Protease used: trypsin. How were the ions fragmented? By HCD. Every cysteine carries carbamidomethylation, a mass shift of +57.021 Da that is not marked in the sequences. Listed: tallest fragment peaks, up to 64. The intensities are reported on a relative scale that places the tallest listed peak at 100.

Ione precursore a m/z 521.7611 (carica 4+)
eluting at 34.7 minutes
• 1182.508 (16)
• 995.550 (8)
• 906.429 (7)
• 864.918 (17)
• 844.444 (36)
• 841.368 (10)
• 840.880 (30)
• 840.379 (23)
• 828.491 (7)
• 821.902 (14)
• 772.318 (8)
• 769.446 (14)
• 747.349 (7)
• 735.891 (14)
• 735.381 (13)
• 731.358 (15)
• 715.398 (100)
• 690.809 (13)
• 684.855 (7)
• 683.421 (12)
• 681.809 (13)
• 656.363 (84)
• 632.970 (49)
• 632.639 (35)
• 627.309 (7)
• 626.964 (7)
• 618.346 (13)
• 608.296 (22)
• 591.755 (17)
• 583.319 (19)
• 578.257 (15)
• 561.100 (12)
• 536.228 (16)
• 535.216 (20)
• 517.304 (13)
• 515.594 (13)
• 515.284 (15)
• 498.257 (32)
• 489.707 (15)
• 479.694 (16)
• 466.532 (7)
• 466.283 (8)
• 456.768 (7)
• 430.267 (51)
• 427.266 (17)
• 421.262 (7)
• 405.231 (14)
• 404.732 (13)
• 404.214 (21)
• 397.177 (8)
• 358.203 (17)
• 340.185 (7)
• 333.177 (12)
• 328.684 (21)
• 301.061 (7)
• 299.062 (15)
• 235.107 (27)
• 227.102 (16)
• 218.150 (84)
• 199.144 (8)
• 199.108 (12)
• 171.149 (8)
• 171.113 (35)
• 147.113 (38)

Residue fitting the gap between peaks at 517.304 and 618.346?
The match is threonine (T): gap 101.042, residue mass 101.048.

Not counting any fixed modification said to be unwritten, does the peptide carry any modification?
No, nothing to report.

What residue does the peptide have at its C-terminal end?
K = lysine.

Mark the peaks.
147.11 [y1], 218.15 [y2], 333.18 [y3], 404.21 [y4], 517.30 [y5], 618.35 [y6], 715.40 [y7], 358.20 [y7++], 684.86 [y12++], 735.38 [y13++], 864.92 [y16++], 171.11 [b2], 498.26 [internal PTLAD]

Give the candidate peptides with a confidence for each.
AVQGSGDTSRHCLPTLADAK (secure)

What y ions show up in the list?
y1, y2, y3, y4, y5, y6, y7, y12, y13 and y16.

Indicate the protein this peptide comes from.
BRCA1-A complex subunit RAP80 (UIMC1, Q96RL1), residues 246 to 265.